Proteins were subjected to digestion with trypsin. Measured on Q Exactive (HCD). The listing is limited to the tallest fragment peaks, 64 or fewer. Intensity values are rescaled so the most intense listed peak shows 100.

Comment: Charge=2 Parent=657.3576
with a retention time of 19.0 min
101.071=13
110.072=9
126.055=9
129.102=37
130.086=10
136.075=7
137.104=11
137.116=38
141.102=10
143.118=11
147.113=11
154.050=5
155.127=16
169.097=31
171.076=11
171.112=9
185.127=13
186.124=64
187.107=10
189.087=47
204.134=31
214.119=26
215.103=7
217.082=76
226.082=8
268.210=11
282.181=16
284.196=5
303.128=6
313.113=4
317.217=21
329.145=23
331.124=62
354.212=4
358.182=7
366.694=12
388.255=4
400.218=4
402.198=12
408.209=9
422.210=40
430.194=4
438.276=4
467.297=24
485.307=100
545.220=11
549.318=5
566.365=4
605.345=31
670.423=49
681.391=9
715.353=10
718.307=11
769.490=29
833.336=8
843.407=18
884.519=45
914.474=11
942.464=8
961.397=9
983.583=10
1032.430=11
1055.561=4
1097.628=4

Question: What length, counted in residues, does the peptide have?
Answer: The peptide has 13 residues.

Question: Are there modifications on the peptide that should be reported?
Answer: No, nothing to report.

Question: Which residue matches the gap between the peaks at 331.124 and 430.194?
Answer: The gap is 99.070, which matches valine (V), residue mass 99.068.

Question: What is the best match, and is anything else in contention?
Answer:
1) SENVDVGKPALGK | 99%

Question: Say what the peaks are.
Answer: {"y(1)+": 147.113, "y(2)+": 204.134, "y(3)+": 317.217, "y(4)+": 388.255, "y(5)+": 485.307, "y(7)+": 670.423, "y(8)+": 769.490, "y(9)+": 884.519, "y(10)+": 983.583, "y(11)+": 1097.628, "y(11)++": 549.318, "b(2)+": 217.082, "b(3)+": 331.124, "b(4)+": 430.194, "b(5)+": 545.220, "y(1)-H2O+": 129.102, "y(1)-NH3+": 130.086, "y(2)-H2O+": 186.124, "y(2)-NH3+": 187.107, "b(3)-H2O+": 313.113, "a(2)+": 189.087, "a(3)+": 303.128, "a(4)+": 402.198, "int. PA-CO": 141.102, "int. LG-CO": 143.118, "int. PA": 169.097, "int. LG": 171.112, "int. AL": 185.127, "int. NV": 214.119, "int. VD": 215.103, "int. PAL": 282.181, "int. NVD": 329.145, "int. GKPA": 354.212, "int. DVGK": 400.218}

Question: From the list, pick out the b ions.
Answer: b2, b3, b4 and b5.

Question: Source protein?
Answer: Protein ELYS (AHCTF1, Q8WYP5), residues 2017 to 2029.

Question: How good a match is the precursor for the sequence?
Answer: Calculated m/z 657.3566 implies an error of +1.5 ppm.